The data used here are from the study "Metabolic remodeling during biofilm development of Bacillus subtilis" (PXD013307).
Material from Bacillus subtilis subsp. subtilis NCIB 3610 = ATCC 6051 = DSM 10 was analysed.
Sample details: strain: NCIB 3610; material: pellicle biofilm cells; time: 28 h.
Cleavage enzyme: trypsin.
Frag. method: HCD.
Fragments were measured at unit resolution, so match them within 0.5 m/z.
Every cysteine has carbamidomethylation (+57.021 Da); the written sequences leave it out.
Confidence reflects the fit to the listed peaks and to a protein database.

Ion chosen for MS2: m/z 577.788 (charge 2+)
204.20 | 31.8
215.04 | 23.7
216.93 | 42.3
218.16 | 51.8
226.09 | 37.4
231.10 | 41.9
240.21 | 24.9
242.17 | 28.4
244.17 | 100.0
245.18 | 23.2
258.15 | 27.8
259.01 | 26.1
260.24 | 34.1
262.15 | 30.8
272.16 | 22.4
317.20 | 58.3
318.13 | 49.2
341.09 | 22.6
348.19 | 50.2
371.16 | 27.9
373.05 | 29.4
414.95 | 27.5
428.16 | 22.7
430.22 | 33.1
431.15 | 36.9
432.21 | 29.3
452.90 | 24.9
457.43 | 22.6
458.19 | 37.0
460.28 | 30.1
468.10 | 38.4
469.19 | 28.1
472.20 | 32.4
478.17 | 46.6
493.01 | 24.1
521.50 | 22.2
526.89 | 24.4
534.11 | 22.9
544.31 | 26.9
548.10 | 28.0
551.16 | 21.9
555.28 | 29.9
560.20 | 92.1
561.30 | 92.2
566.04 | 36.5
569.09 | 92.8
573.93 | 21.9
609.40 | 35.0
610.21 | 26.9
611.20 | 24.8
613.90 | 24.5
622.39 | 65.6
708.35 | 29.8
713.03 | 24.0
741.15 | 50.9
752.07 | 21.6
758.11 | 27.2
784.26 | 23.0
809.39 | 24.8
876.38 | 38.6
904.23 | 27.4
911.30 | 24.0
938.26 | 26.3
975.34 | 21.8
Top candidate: SEETVHVEPK 0.99
PTMs: none; Molecular formula: C49H79N13O19; Calculated monoisotopic mass: 1153.5615 Da; From protein: Uridine kinase (udk, O32033); Protein positions: 96-105; Species: Bacillus subtilis
Assignments: b2 at 216.93; y2-H2O at 226.09; y2 at 244.17; y3 at 373.05; y4 at 472.20; prec-H2O++ at 569.09; y5 at 609.40; y6 at 708.35; y7 at 809.39; b8 at 911.30